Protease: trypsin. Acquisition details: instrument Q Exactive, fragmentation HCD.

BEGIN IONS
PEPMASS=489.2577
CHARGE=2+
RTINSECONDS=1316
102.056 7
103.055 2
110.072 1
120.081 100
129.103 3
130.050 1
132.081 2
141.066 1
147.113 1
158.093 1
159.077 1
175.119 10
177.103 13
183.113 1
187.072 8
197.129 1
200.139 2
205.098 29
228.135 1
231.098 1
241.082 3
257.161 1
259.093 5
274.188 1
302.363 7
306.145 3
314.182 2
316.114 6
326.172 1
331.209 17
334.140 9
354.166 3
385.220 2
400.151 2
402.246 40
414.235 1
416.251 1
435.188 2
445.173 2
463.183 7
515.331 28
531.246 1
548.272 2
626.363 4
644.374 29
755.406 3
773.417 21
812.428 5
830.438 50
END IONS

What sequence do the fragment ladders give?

The precursor appears at m/z 489.2577 with charge 2+; its neutral mass is 976.501 Da.

For the y series, read from the C-terminus and start from water plus a proton (19.018):
y1 175.119: +156.101 = R
y2 274.188: +99.069 = V
y3 331.209: +57.021 = G
y4 402.246: +71.037 = A
y5 515.331: +113.085 = L/I
y6 644.374: +129.043 = E
y7 773.417: +129.043 = E
y8 830.438: +57.021 = G
Final y -> MH+: 147.07 = F

Here is the b series, read from the N-terminus and starting from a proton (1.007):
b2 205.098: +204.091 = possibly F + G (order not shown)
b3 334.140: +129.042 = E
b4 463.183: +129.043 = E

The matching sequence is FGEEIAGVR, which has a calculated mass of 976.498 Da. The masses do not tell L from I, so that choice is not read from the ladders.

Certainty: 99%
Ion assignments: [(102.06, "imm E"), (120.08, "imm F"), (158.09, "y1-NH3"), (159.08, "int(GE-CO)"), (175.12, "y1"), (177.10, "a2"), (187.07, "int(GE)"), (205.10, "b2"), (228.14, "int(AGV)"), (231.10, "int(EE-CO)"), (241.08, "int(EE-H2O)"), (257.16, "y2-NH3"), (259.09, "int(EE)"), (274.19, "y2"), (306.15, "a3"), (314.18, "y3-NH3"), (316.11, "int(GEE)"), (331.21, "y3"), (334.14, "b3"), (385.22, "y4-NH3"), (402.25, "y4"), (435.19, "a4"), (445.17, "b4-H2O"), (463.18, "b4"), (515.33, "y5"), (626.36, "y6-H2O"), (644.37, "y6"), (755.41, "y7-H2O"), (773.42, "y7"), (812.43, "y8-H2O"), (830.44, "y8")]